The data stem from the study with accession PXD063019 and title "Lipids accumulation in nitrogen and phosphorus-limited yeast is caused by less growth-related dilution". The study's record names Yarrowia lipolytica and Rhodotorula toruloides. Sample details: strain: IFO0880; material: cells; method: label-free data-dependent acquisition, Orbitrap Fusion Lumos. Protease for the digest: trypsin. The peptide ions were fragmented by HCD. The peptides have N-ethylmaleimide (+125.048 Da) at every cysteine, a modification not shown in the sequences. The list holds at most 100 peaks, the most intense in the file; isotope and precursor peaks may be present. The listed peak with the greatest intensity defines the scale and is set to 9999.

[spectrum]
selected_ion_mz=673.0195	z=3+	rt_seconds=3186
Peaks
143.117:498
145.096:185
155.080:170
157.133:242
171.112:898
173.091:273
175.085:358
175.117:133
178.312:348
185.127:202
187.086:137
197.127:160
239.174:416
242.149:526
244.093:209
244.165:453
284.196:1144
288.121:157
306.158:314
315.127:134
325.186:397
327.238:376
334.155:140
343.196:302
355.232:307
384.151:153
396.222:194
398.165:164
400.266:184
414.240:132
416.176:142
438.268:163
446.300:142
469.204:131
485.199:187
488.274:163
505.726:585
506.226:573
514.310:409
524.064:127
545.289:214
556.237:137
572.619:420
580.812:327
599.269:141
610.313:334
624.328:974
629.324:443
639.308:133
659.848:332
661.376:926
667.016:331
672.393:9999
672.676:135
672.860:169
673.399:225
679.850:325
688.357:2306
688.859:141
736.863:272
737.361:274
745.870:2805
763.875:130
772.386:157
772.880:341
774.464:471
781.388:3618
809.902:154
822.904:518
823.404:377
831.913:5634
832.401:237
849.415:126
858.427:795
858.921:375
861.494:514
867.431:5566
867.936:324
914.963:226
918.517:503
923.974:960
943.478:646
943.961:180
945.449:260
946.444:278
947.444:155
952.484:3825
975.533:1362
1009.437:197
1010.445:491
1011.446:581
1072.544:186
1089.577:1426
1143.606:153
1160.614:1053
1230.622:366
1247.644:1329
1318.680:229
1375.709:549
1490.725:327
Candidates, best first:
1. IGLATADGASANGGSLFNRPK | 0.99
Modified residues: none | Matched intensity: 71% | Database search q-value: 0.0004 | Protein: Nuclear segregation protein Bfr1 (FGENESH: predicted gene_11.119, A0A0K3CM39) | Location: 350-370 | Neutral mass: 2016.037 Da | Order not shown by the fragments: P20-K21
Peak assignments: y2 at 244.165; y3 at 400.266; y4 at 514.310; y5 at 661.376; y6 at 774.464; y7 at 861.494; y8 at 918.517; y9 at 975.533; y9(2+) at 488.274; y10 at 1089.577; y10(2+) at 545.289; y11 at 1160.614; y11(2+) at 580.812; y12 at 1247.644; y12(2+) at 624.328; y13 at 1318.680; y13(2+) at 659.848; y14 at 1375.709; y14(2+) at 688.357; y15 at 1490.725; y15(2+) at 745.870; y16(2+) at 781.388; y17(2+) at 831.913; y18(2+) at 867.431; y19(2+) at 923.974; y20(2+) at 952.484; b2 at 171.112; b3 at 284.196; b4 at 355.232; y10-NH3 at 1072.544; y12-NH3 at 1230.622; y14-NH3(2+) at 679.850; y15-H2O(2+) at 736.863; y15-NH3(2+) at 737.361; y16-H2O(2+) at 772.386; y16-NH3(2+) at 772.880; y17-H2O(2+) at 822.904; y18-H2O(2+) at 858.427; y19-H2O(2+) at 914.963; y20-H2O(2+) at 943.478; y20-NH3(2+) at 943.961; b5-H2O at 438.268; a2 at 143.117; a4 at 327.238; parent-H2O(3+) at 667.016; int(AT-CO) at 145.096; int(AT-H2O) at 155.080; int(LA-CO) at 157.133; int(AT) at 173.091; int(LA) at 185.127; int(GLA) at 242.149; int(ADG) at 244.093; int(TAD) at 288.121; int(ADGA) at 315.127; int(GLAT) at 343.196; y14(2+) isotope at 688.859; y17-H2O(2+) isotope at 823.404; y18-H2O(2+) isotope at 858.921; y18(2+) isotope at 867.936